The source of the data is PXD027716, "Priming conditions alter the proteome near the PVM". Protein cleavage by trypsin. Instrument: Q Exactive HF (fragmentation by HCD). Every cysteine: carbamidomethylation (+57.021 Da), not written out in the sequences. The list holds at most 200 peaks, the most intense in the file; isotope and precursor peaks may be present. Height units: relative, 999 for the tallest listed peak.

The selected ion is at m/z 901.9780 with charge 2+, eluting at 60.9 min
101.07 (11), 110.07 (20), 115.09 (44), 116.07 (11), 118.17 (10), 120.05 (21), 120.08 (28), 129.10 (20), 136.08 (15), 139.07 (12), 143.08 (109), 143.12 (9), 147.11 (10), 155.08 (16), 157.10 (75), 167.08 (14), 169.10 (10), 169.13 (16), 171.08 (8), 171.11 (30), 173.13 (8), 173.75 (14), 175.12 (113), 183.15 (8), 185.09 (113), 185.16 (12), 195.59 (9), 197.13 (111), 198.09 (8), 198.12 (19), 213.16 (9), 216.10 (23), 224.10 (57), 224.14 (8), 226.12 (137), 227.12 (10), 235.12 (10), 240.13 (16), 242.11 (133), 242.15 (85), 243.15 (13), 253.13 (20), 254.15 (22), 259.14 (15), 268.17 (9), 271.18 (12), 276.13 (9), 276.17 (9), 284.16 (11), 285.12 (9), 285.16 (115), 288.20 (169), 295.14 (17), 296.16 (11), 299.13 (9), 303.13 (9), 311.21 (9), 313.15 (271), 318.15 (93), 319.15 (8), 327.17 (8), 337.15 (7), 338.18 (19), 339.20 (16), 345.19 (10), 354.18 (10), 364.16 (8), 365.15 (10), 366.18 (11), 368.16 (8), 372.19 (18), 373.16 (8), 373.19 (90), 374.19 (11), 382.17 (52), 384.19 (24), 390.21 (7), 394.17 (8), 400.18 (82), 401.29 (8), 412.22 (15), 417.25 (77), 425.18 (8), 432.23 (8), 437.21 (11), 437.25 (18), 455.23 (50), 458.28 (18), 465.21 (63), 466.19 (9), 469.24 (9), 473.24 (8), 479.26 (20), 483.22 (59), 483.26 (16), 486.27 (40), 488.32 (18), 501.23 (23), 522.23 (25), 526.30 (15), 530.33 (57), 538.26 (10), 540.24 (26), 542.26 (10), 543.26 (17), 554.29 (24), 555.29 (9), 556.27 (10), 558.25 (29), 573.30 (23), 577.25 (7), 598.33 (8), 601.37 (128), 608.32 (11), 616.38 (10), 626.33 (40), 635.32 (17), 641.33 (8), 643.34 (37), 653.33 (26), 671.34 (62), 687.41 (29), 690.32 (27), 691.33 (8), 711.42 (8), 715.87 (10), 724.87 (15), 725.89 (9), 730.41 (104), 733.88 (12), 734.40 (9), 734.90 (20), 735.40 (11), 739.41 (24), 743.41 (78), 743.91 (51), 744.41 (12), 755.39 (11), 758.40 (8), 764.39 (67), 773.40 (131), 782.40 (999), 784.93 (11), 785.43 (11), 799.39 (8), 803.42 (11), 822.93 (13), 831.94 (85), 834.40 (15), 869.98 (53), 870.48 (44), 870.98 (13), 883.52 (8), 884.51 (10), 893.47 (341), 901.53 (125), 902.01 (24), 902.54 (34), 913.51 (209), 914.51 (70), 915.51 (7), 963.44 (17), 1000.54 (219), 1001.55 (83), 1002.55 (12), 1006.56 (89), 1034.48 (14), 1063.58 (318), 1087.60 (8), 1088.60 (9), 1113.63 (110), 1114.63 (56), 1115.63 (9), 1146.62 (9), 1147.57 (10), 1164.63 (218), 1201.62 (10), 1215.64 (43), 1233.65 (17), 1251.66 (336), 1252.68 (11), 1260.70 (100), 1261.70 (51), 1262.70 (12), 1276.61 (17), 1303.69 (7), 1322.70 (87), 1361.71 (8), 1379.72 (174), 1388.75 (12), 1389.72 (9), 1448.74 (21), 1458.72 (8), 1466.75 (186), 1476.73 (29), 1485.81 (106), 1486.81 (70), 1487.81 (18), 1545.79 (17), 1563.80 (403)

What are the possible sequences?
LGM[Oxidation]PQFLSPEAQSLLR
Confidence in the match: very high

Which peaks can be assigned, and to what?
101.07 Q immonium, 120.08 F immonium, 143.12 a2, 171.11 b2, 175.12 y1, 254.15 b3-CH4SO, 271.18 y2-NH3, 288.20 y2, 318.15 b3, 319.15 b3 M+1, 373.16 internal M[Oxidation]PQ, 373.19 internal PQF, 374.19 internal PQF M+1, 401.29 y3, 479.26 b5-CH4SO, 486.27 internal PQFL, 488.32 y4, 543.26 b5, 573.30 internal PQFLS, 616.38 y5, 626.33 b6-CH4SO, 687.41 y6, 690.32 b6, 691.33 b6 M+1, 734.40 y13-H2O 2+, 734.90 y13-NH3 2+, 735.40 y13-NH3 2+ M+1, 739.41 b7-CH4SO, 743.41 y13 2+, 743.91 y13 2+ M+1, 744.41 y13 2+ M+2, 803.42 b7, 869.98 p-CH4SO 2+, 870.48 p-CH4SO 2+ M+1, 870.98 p-CH4SO 2+ M+2, 913.51 y8, 914.51 y8 M+1, 915.51 y8 M+2, 1000.54 y9, 1001.55 y9 M+1, 1002.55 y9 M+2, 1113.63 y10, 1114.63 y10 M+1, 1115.63 y10 M+2, 1260.70 y11, 1261.70 y11 M+1, 1262.70 y11 M+2, 1388.75 y12, 1485.81 y13, 1486.81 y13 M+1, 1487.81 y13 M+2
Probably mixed in: AAVPSGASTGIYEALELR, charge 2, m/z 902.98; its peaks: 143.08 b2, 242.15 b3, 339.20 b4, 417.25 y3, 483.26 b6, 530.33 y4, 554.29 b7, 601.37 y5, 641.33 b8, 730.41 y6, 799.39 b10, 893.47 y7, 1006.56 y8, 1063.58 y9, 1164.63 y10, 1251.66 y11, 1322.70 y12, 1379.72 y13, 1466.75 y14, 1563.80 y15